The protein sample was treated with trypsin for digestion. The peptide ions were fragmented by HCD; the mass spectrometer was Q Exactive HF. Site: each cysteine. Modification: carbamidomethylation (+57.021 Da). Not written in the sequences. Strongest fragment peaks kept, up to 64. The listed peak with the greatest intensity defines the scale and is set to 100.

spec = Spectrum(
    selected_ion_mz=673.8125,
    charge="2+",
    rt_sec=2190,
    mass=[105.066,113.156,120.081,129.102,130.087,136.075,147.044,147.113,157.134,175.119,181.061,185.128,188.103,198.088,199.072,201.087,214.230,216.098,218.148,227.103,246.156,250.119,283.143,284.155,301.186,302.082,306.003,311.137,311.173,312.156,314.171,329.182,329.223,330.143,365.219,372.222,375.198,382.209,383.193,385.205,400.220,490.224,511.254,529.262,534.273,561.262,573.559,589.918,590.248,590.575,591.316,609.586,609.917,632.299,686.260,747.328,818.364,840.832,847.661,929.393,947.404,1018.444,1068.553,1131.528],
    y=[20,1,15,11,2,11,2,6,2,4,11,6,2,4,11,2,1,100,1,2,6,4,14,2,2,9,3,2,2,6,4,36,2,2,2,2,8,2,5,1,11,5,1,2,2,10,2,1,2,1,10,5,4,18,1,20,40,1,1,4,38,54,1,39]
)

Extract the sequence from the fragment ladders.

The neutral mass of the precursor (m/z 673.8125, 2+) is 1345.610 Da.

y-ion series, C-terminus onward, starting at 19.018 (water plus a proton):
y1 175.119: +156.101 = R
y2 246.156: +71.037 = A
y3 375.198: +129.042 = E
y4 490.224: +115.026 = D
y5 561.262: +71.038 = A
y6 632.299: +71.037 = A
y7 747.328: +115.029 = D
y8 818.364: +71.036 = A
y9 947.404: +129.040 = E
y10 1018.444: +71.040 = A
y11 1131.528: +113.084 = L/I
Final y -> MH+: 215.09 = a gap that may be N + T, or Q + S (this step gives no order)

Here is the b series, read from the N-terminus and starting from a proton (1.007):
b2 216.098: +215.091 = a gap that may be N + T, or Q + S (this step gives no order)
b3 329.182: +113.084 = L/I
b4 400.220: +71.038 = A
b5 529.262: +129.042 = E

Putting the steps together: [gap 215.091]LAEADAADEAR. This is not a full sequence. I and L are not distinguished.

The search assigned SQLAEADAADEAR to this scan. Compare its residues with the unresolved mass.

215.091 Da is SQ, whose residues add up to 215.091.
Calculated mass 1345.611 Da; observed 1345.610 Da.

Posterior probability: 99%
Peak assignments: int. LA-CO = 157.134 | y1 = 175.119 | int. LA = 185.128 | a2 = 188.103 | b2-H2O = 198.088 | b2-NH3 = 199.072 | int. AE = 201.087 | b2 = 216.098 | y2 = 246.156 | a3 = 301.186 | b3-H2O = 311.173 | b3-NH3 = 312.156 | int. LAE = 314.171 | b3 = 329.182 | a4 = 372.222 | y3 = 375.198 | b4-H2O = 382.209 | b4-NH3 = 383.193 | int. LAEA = 385.205 | b4 = 400.220 | y4 = 490.224 | b5-H2O = 511.254 | b5 = 529.262 | y5 = 561.262 | y6 = 632.299 | y7 = 747.328 | y8 = 818.364 | y9-H2O = 929.393 | y9 = 947.404 | y10 = 1018.444 | y11 = 1131.528